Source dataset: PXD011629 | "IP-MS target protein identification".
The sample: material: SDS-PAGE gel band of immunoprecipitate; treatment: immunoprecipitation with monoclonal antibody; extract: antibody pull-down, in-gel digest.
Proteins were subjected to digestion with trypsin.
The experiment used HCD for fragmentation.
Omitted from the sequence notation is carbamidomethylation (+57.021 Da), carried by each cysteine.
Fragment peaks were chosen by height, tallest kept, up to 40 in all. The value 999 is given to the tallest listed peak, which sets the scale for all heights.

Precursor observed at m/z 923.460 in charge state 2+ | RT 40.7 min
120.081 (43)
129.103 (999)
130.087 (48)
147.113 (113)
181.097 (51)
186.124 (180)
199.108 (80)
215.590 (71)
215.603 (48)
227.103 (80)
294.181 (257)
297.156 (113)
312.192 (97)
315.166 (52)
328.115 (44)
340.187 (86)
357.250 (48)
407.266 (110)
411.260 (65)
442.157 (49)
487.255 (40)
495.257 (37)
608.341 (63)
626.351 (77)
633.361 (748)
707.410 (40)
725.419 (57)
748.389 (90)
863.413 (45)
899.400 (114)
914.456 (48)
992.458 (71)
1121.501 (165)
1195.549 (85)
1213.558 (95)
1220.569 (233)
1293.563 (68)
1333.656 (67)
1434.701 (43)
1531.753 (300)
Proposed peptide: EGKPTIVEEDDPELFK (99%)
Share of listed intensity explained: 92%
Bond coverage: 12 of 15
Protein match: DnaJ homolog subfamily C member 8 (DNAJC8, O75937)
Protein positions: 144-159
Protein's organism: Homo sapiens
Neutral mass: 1844.905 Da
Peaks accounted for: 120.081 = Imm-F, 129.103 = y(1)-H2O, 130.087 = y(1)-NH3, 147.113 = y(1), 181.097 = int PT-H2O, 186.124 = int GK, 199.108 = int PT, 227.103 = int PE, 294.181 = y(2), 297.156 = b(3)-H2O, 312.192 = int PTI, 315.166 = b(3), 328.115 = int DDP, 340.187 = int PEL, 407.266 = y(3), 411.260 = int PTIV, 487.255 = int PELF, 495.257 = b(5)-H2O, 608.341 = b(6)-H2O, 626.351 = b(6), 633.361 = y(5), 707.410 = b(7)-H2O, 725.419 = b(7), 748.389 = y(6), 863.413 = y(7), 914.456 = precursor-H2O^2, 992.458 = y(8), 1121.501 = y(9), 1195.549 = b(11)-H2O, 1213.558 = b(11), 1220.569 = y(10), 1333.656 = y(11), 1434.701 = y(12), 1531.753 = y(13)